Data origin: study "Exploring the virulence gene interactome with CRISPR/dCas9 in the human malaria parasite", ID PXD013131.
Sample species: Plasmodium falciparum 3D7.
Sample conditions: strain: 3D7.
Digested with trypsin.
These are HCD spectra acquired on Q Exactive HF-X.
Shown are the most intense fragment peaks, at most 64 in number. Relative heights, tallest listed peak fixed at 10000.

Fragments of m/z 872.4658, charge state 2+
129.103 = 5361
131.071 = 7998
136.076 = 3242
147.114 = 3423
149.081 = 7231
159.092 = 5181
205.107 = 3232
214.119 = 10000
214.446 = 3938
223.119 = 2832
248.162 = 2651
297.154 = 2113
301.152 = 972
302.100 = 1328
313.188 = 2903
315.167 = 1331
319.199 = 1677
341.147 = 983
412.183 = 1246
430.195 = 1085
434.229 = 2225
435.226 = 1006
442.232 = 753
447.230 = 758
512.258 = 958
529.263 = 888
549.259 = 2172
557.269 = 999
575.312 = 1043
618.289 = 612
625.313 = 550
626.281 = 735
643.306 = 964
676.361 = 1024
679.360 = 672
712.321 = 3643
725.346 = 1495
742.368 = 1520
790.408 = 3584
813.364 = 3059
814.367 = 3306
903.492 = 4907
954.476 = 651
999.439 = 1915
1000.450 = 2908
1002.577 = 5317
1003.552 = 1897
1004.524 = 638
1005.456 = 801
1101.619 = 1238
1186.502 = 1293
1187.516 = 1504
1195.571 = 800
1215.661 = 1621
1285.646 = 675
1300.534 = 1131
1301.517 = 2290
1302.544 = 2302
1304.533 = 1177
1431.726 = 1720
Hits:
1) VNVESNVVINTNNLSK | very strong
PTMs: none | Theoretical neutral mass: 1742.9163 Da | Precursor error: +0.4 ppm | Cleavages seen: 11 of 15 | Source protein: Signal recognition particle subunit SRP19 (PF3D7_1216300, Q8I5P4) | Residues: 128-143 | Order taken from the database: V1-N2, N12-S15
Peaks accounted for:
- 214.119: b2
- 129.103: y1-H2O
- 1002.577: y9
- 903.492: y8
- 790.408: y7
- 147.114: y1
- 313.188: b3
- 297.154: internal NLS-H2O
- 1431.726: y13
- 1215.661: y11
- 742.368: b7
- 725.346: b7-NH3
- 315.167: internal NLS
- 1101.619: y10
- 430.195: internal NVES
- 575.312: y5
- 676.361: y6
- 301.152: internal SNV
- 643.306: b6
- 529.263: b5
- 442.232: b4
- 626.281: b6-NH3